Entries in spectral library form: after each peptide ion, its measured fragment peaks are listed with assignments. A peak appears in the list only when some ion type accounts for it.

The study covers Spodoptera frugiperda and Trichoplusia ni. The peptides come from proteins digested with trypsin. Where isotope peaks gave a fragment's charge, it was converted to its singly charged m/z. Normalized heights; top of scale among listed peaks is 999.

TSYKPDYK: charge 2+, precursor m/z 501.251
129.102 | 498 = y1-H2O+
130.087 | 100 = y1-NH3+
136.076 | 326 = immonium Y
147.113 | 266 = y1+
161.093 | 262 = a2+
189.087 | 156 = b2+
213.087 | 31 = int(PD)
292.166 | 302 = y2-H2O+
310.176 | 999 = y2+
334.139 | 127 = b3-H2O+
341.182 | 82 = int(KPD)
352.150 | 23 = b3+
376.150 | 74 = int(PDY)
379.199 | 21 = int(SYK)
425.205 | 18 = y3+
504.246 | 113 = y4-H2O+
522.256 | 631 = y4+
650.353 | 269 = y5+
674.313 | 55 = b6-H2O+
692.326 | 455 = b6+
796.393 | 16 = y6-NH3+
813.417 | 437 = y6+
855.388 | 28 = b7+
900.452 | 325 = y7+
1001.495 | 515 = precursor+
Estimated confidence: almost certain